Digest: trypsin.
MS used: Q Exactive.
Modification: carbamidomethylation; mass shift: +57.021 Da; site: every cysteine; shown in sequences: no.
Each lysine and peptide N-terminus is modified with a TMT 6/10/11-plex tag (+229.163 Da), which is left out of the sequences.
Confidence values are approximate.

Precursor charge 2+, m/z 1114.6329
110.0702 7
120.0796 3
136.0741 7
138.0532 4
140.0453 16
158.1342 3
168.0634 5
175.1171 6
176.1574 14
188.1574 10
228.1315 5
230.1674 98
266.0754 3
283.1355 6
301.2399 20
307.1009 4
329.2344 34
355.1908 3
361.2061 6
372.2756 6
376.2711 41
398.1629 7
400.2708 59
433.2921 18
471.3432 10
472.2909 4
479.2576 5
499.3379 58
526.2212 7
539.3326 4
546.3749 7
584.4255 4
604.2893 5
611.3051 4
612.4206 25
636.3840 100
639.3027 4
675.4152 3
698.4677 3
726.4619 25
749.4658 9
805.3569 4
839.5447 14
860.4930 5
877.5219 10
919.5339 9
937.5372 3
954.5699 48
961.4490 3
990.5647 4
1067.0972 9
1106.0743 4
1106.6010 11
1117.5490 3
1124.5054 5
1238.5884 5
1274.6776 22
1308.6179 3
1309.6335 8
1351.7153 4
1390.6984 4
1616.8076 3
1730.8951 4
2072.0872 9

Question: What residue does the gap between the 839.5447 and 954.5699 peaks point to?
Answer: Peak-to-peak difference 115.0252; matches aspartate (D), residue mass 115.0269.

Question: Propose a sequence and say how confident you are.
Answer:
* VAVINLDPANDQLPYK 99%

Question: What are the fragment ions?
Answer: 376.2711 y(1) | 539.3326 y(2) | 636.3840 y(3) | 749.4658 y(4) | 877.5219 y(5) | 1274.6776 y(9) | 329.2344 b(1) | 400.2708 b(2) | 499.3379 b(3) | 612.4206 b(4) | 726.4619 b(5) | 839.5447 b(6) | 954.5699 b(7) | 1351.7153 b(11) | 860.4930 y(5)-NH3 | 937.5372 b(7)-NH3 | 301.2399 a(1) | 372.2756 a(2) | 471.3432 a(3) | 584.4255 a(4) | 698.4677 a(5) | 228.1315 int IN | 283.1355 int PAN | 398.1629 int DPAN | 526.2212 int PANDQ | 639.3027 int PANDQL | 136.0741 Y immonium | 230.1674 tag ion

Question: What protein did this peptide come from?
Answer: GPN-loop GTPase 2 (NEMVEDRAFT_v1g194926, A7SZ76), residues 34 to 49.